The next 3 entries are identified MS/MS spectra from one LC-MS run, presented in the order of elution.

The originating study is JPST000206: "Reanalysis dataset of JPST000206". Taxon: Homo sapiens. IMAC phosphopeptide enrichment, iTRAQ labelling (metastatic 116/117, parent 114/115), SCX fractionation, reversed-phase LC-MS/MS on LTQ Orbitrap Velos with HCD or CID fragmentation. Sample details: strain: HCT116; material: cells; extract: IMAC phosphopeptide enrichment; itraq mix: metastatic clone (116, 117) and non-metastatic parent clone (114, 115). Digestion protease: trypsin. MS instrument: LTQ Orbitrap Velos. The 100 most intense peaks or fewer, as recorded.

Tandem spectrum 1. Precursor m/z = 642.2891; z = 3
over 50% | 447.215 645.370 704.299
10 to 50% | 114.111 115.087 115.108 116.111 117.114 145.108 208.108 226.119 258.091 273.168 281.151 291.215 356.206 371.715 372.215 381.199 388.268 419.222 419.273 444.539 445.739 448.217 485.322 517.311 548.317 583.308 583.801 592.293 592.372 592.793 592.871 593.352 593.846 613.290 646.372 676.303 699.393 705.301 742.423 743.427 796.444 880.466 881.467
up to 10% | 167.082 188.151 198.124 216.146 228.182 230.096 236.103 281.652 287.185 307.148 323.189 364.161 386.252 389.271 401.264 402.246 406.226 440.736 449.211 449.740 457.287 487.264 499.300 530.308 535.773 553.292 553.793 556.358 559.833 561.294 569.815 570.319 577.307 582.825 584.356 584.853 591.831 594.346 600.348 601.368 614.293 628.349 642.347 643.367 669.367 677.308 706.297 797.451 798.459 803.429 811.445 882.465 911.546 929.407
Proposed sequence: [+144.1021]-AAC[+57.0215]PC[+57.0215]PQSS[+79.9663]PPEQK[+144.1021] - 95%
Labelled peaks: reporter 114.111, reporter 115.108, reporter 116.111, reporter 117.114, tag ion 145.108, a1 188.151, b1 216.146, b2 287.185, y1 291.215, y4²⁺ 323.189, y5²⁺ 371.715, y5²⁺ M+1 372.215, y2-H2O 401.264, y2-NH3 402.246, y6-H3PO4²⁺ 406.226, a3 419.222, y2 419.273, b3 447.215, b3 M+1 448.217, y7-H3PO4²⁺ 449.740, y3-H2O 530.308, y3 548.317, y4-NH3 628.349, y4 645.370, y4 M+1 646.372, a5 676.303, a5 M+1 677.308, b5 704.299, b5 M+1 705.301, y5 742.423, y5 M+1 743.427, y6-H3PO4 811.445, b7 929.407

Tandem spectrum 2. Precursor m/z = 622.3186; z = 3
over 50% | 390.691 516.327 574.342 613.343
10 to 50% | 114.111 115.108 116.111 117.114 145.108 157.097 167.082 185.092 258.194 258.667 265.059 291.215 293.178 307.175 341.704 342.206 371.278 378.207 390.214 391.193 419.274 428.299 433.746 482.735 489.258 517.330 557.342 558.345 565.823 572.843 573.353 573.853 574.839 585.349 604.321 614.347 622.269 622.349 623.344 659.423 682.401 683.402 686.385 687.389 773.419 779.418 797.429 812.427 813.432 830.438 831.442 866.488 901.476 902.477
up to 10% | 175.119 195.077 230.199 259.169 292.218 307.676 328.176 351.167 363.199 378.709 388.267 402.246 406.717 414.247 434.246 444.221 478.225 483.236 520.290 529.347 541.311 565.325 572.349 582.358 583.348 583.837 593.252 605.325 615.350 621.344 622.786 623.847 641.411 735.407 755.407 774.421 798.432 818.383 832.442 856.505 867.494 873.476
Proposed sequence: [+144.1021]-ILGEESGAPSPS[+79.9663]PQK[+144.1021] - 85%
Labelled peaks: reporter 114.111, reporter 115.108, reporter 116.111, reporter 117.114, tag ion 145.108, int PS-CO 157.097, int PS-H2O 167.082, int PS 185.092, a1 230.199, b1 258.194, y3²⁺ 258.667, y3²⁺ M+1 259.169, int PS[+79.9663] 265.059, y1 291.215, y1 M+1 292.218, y4-H3PO4²⁺ 293.178, y5-H3PO4²⁺ 341.704, y5-H3PO4²⁺ M+1 342.206, b2 371.278, y5²⁺ 390.691, y5²⁺ M+1 391.193, y2-NH3 402.246, y2 419.274, b3 428.299, y7-H3PO4²⁺ 433.746, y7-H3PO4²⁺ M+1 434.246, y7²⁺ 482.735, y7²⁺ M+1 483.236, y3 516.327, y3 M+1 517.330, a4 529.347, b4 557.342, b4 M+1 558.345, y4-H3PO4 585.349, y5-H3PO4 682.401, y5-H3PO4 M+1 683.402, b5 686.385, b5 M+1 687.389, b6-H2O 755.407, b6 773.419, b6 M+1 774.421, b7-H2O 812.427, b7-H2O M+1 813.432, b7 830.438, b7 M+1 831.442, b7 M+2 832.442, y7-H3PO4 866.488, y7-H3PO4 M+1 867.494, a8 873.476, b8 901.476, b8 M+1 902.477

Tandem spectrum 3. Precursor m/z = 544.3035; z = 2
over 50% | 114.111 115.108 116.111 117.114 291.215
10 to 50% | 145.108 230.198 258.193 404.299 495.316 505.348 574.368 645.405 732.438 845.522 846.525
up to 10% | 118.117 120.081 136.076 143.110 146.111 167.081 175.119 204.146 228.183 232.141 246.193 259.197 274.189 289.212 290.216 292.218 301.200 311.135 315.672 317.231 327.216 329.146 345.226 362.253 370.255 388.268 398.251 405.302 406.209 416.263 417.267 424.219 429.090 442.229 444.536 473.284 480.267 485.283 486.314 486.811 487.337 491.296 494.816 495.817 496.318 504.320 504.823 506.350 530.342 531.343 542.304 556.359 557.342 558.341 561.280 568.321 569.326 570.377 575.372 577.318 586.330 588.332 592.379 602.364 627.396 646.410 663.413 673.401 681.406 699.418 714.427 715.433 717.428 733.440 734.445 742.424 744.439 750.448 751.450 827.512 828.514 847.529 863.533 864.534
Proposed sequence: [+144.1021]-LSAS[+79.9663]TLK[+144.1021] - 90%; or [+144.1021]-LSAST[+79.9663]LK[+144.1021] - 5%
The fragments leave the site open.
Labelled peaks for the first candidate: reporter 114.111, reporter 115.108, reporter 116.111, reporter 117.114, reporter M+1 118.117, tag ion 145.108, tag ion M+1 146.111, a1 230.198, b1 258.193, b1 M+1 259.197, y1-NH3 274.189, y1 291.215, y1 M+1 292.218, a2 317.231, b2-H2O 327.216, b2 345.226, a3 388.268, b3-H2O 398.251, y2 404.299, y2 M+1 405.302, b3 416.263, b3 M+1 417.267, b4-H3PO4 485.283, y3-H2O 487.337, p-H3PO4²⁺ 495.316, p-H3PO4²⁺ M+1 495.817, p-H3PO4²⁺ M+2 496.318, y3 505.348, y3 M+1 506.350, y4-H3PO4 574.368, y4-H3PO4 M+1 575.372, b5-H3PO4 586.330, y5-H3PO4 645.405, y5-H3PO4 M+1 646.410, b6-H3PO4 699.418, y6-H3PO4 732.438, y6-H3PO4 M+1 733.440, y6-H3PO4 M+2 734.445